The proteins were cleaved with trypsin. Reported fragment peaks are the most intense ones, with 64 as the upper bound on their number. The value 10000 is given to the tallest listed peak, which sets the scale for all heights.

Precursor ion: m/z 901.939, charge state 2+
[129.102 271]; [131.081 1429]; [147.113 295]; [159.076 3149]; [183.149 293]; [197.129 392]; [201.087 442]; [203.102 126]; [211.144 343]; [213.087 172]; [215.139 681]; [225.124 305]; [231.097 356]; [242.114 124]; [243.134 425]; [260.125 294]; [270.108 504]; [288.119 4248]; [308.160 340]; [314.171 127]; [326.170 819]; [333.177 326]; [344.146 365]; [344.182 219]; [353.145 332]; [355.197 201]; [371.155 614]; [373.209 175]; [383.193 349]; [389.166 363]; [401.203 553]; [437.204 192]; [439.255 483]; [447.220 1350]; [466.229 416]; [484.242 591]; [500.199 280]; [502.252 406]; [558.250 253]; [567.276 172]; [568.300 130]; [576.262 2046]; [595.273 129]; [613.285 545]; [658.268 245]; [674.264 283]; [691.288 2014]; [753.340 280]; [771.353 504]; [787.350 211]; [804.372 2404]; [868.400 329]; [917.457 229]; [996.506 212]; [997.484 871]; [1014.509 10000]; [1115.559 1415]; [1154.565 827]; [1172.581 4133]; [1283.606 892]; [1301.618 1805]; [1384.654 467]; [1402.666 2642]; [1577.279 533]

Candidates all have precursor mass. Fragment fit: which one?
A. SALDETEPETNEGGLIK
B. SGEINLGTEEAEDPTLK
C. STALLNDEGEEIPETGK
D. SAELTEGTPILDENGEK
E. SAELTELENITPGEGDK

The answer is D. Matched b and y ion counts: 2 for A, 2 for B, 3 for C, 16 for D and 8 for E.

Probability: 0.99
Fragment annotation:
129.102 y1-H2O
131.081 a2
147.113 y1
159.076 b2
183.149 int. PI-CO
197.129 int. LT-H2O
201.087 int. AE
203.102 int. TE-CO
211.144 int. PI
213.087 int. TE-H2O
215.139 int. LT
225.124 int. EL-H2O
231.097 int. TE
243.134 int. EL
260.125 a3
270.108 b3-H2O
288.119 b3
314.171 int. AEL
326.170 int. ELT-H2O
333.177 y3
344.182 int. ELT
373.209 a4
383.193 b4-H2O
389.166 int. TEGT
401.203 b4
439.255 int. PILD
447.220 y4
484.242 b5-H2O
502.252 b5
558.250 y5-H2O
568.300 int. PILDE
576.262 y5
613.285 b6-H2O
674.264 y6-NH3
691.288 y6
771.353 b8-H2O
787.350 y7-NH3
804.372 y7
868.400 b9-H2O
917.457 y8
996.506 y9-H2O
997.484 y9-NH3
1014.509 y9
1115.559 y10
1154.565 y11-H2O
1172.581 y11
1283.606 y12-H2O
1301.618 y12
1384.654 y13-H2O
1402.666 y13